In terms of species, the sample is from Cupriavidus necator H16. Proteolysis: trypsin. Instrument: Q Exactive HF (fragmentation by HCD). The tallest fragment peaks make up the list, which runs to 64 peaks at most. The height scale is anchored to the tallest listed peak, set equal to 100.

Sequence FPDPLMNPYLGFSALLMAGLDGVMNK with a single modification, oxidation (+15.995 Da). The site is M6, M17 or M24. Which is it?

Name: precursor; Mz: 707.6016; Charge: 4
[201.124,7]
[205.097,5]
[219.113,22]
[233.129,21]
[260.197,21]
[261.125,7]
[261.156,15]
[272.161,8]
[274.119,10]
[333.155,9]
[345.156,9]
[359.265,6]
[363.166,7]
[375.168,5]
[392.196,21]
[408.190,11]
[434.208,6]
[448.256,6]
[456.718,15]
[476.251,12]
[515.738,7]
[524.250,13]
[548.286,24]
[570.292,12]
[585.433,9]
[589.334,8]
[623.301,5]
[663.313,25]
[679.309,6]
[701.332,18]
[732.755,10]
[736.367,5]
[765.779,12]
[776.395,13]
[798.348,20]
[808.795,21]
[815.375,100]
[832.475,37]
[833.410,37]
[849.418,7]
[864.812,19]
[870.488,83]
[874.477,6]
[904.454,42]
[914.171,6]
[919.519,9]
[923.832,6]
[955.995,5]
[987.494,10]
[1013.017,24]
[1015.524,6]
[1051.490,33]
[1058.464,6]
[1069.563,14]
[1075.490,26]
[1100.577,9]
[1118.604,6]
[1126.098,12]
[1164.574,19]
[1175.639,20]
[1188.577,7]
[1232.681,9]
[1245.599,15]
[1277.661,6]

The modification is placed on M17, which gives FPDPLMNPYLGFSALLM(ox)AGLDGVMNK. Looking at y6 at 663.313, y8 at 833.410 and y9 at 904.454, the match is with M17, not with M24. What is seen for b7 at 815.375, y10 at 1051.490 and b9 at 1075.490 fits M17 and does not fit M6.

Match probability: 0.98
Assignments: 261.156 (y2) | 392.196 (y3) | 548.286 (y5) | 663.313 (y6) | 776.395 (y7) | 833.410 (y8) | 904.454 (y9) | 1051.490 (y10) | 1164.574 (y11) | 1277.661 (y12) | 570.292 (b5) | 701.332 (b6) | 815.375 (b7) | 1075.490 (b9) | 1188.577 (b10) | 1245.599 (b11) | 375.168 (y3-NH3) | 987.494 (y10-CH4SO) | 1100.577 (y11-CH4SO) | 798.348 (b7-NH3) | 1058.464 (b9-NH3) | 205.097 (internal-GF) | 233.129 (internal-PY-CO) | 261.125 (internal-PY) | 272.161 (internal-SAL) | 363.166 (internal-GFSA)